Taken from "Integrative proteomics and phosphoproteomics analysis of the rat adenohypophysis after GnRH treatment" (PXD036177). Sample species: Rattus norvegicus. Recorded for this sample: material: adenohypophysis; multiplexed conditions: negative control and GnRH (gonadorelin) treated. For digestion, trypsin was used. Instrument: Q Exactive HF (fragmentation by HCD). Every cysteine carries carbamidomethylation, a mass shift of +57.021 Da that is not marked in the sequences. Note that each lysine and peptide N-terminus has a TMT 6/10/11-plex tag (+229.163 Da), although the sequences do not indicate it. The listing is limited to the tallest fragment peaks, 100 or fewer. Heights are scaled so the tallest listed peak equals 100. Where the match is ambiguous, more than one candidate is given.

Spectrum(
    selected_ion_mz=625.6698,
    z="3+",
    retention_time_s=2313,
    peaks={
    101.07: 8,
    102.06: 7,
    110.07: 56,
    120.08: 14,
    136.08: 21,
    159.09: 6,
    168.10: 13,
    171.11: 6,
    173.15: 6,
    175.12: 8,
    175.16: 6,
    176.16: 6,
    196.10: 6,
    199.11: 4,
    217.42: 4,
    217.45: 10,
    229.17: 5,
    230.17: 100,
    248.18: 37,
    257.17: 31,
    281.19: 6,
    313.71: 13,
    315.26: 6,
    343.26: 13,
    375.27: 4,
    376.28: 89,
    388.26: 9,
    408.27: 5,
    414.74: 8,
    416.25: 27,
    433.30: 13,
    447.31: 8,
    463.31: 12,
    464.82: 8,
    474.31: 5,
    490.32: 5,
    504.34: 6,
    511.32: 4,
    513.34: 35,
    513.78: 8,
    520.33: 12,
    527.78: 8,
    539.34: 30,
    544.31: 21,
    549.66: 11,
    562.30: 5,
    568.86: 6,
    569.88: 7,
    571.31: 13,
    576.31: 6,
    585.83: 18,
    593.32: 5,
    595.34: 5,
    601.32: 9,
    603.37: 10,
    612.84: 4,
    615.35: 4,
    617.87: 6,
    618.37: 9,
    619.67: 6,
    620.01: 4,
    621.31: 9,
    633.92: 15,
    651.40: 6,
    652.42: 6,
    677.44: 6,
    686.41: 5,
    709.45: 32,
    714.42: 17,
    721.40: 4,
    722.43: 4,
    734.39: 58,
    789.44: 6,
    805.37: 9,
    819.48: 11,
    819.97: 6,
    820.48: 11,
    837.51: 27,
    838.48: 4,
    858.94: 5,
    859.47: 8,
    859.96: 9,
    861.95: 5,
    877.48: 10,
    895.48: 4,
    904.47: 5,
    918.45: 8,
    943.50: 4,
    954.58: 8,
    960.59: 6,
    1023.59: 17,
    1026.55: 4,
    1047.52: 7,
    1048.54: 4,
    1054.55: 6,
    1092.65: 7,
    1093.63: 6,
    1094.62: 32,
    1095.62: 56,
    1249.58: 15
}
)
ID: IFEDPTDSDLHK
Confidence: high
Mods: only the fixed ones
Formula: C78[13C]8H133N17[15N]2O27
Theoretical neutral mass: 1873.9827 Da
Intensity explained: 38%
Stretches of unproven order: E3-D4, P5-T6, S8-D9
Annotation: y1 at 376.28; y2 at 513.34; y2 2+ at 257.17; y3 2+ at 313.71; y5 2+ at 414.74; y6 at 943.50; y8 2+ at 571.31; b1 at 343.26; b2 at 490.32; b4 at 734.39; b7 at 1047.52; b9 at 1249.58; y7-H2O at 1026.55; y7-H2O 2+ at 513.78; y8-H2O 2+ at 562.30; a1 at 315.26; parent-H2O 3+ at 619.67; imm E at 102.06; imm H at 110.07; imm F at 120.08; intact tag at 230.17